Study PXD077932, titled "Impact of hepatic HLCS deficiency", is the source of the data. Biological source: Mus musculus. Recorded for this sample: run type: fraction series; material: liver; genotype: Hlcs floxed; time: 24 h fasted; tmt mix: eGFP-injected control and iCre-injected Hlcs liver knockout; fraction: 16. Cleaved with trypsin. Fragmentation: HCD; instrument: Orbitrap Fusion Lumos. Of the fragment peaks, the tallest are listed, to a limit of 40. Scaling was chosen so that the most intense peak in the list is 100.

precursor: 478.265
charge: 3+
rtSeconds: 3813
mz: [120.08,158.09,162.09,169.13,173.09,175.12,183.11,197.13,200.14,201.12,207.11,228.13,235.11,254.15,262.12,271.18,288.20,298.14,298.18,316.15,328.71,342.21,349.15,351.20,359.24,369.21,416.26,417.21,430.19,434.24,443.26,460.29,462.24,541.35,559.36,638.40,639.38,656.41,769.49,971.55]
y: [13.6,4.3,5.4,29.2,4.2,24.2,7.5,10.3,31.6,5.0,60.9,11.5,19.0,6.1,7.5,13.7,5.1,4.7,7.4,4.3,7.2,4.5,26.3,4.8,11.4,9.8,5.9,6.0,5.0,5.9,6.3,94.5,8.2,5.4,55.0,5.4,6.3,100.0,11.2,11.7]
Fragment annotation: imm(F) = 120.08, y1-NH3 = 158.09, int(PV-CO) = 169.13, int(TA) = 173.09, y1 = 175.12, int(IS-H2O) = 183.11, int(PV) = 197.13, int(NI-CO) = 200.14, int(IS) = 201.12, a2 = 207.11, int(NI) = 228.13, b2 = 235.11, int(FN) = 262.12, y2-NH3 = 271.18, y2 = 288.20, int(ISD-H2O) = 298.14, int(PVT) = 298.18, int(ISD) = 316.15, y6++ = 328.71, y3-NH3 = 342.21, b3 = 349.15, y3 = 359.24, int(PVTA) = 369.21, int(NISD) = 430.19, a4 = 434.24, y4-NH3 = 443.26, y4 = 460.29, b4 = 462.24, y5-H2O = 541.35, y5 = 559.36, y6-H2O = 638.40, y6-NH3 = 639.38, y6 = 656.41, y7 = 769.49, y9 = 971.55
Peptide candidates:
- SFNISDIPVTAIR (prob. 99%)
Formula: C64H105N17O20; Calculated monoisotopic mass: 1431.7722 Da; Share of listed intensity explained: 96%; Bond coverage: 10 of 12; Protein match: Dimethylglycine dehydrogenase, mitochondrial (Dmgdh, Q9DBT9); Taxon: Mus musculus; Observed mass: 1431.773 Da